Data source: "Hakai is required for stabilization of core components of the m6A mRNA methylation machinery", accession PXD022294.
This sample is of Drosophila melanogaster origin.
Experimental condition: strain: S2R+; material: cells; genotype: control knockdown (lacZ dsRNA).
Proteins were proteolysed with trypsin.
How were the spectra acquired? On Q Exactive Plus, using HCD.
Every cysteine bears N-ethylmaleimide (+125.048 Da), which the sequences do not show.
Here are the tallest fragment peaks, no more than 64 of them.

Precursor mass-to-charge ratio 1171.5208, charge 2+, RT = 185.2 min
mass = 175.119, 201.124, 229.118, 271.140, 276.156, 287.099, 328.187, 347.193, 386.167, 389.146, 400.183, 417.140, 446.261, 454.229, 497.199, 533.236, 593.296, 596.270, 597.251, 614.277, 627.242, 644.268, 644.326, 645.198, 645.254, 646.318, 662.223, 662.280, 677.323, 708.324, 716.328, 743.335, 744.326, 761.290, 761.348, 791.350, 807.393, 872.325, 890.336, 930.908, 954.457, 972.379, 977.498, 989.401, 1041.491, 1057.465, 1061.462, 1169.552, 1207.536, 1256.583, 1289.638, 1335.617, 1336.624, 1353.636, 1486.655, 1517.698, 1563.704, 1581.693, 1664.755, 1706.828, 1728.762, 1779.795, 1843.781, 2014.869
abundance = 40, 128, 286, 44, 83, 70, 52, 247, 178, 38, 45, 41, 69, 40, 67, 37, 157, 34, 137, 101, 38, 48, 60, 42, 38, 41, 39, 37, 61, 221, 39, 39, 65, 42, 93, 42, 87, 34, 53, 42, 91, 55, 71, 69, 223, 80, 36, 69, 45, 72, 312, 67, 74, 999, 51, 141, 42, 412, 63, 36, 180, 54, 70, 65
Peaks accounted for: 276.156 = y2, 347.193 = y3, 446.261 = y4, 593.296 = y5, 708.324 = y6, 807.393 = y7, 954.457 = y8, 1041.491 = y9, 1169.552 = y10, 1256.583 = y11, 1353.636 = y12, 677.323 = y12^2, 1581.693 = y13, 791.350 = y13^2, 1728.762 = y14, 1843.781 = y15, 2014.869 = y17, 1057.465 = y18^2, 229.118 = b2, 328.187 = b3, 614.277 = b6, 761.348 = b7, 989.401 = b8, 644.326 = y6-CH4SO, 977.498 = y9-CH4SO, 1289.638 = y12-CH4SO, 1335.617 = y12-H2O, 1517.698 = y13-CH4SO, 1664.755 = y14-CH4SO, 1779.795 = y15-CH4SO, 596.270 = b6-H2O, 597.251 = b6-NH3, 743.335 = b7-H2O, 744.326 = b7-NH3, 972.379 = b8-NH3, 201.124 = a2, 271.140 = int. VGN, 287.099 = int. GND, 386.167 = int. VGND, 400.183 = int. EVGN, 646.318 = int. PSQSFV, 1336.624 = y12-H2O iso1
Candidates, best first:
1. VEVGNDFCPSQSFVDM[Oxidation]VAEK [99%]
Theoretical neutral mass: 2341.0243 Da
Precursor mass error: +1.2 ppm
Bonds covered: 16 of 19
Residues whose order the peaks leave open: V1-E2, G4-N5, E19-K20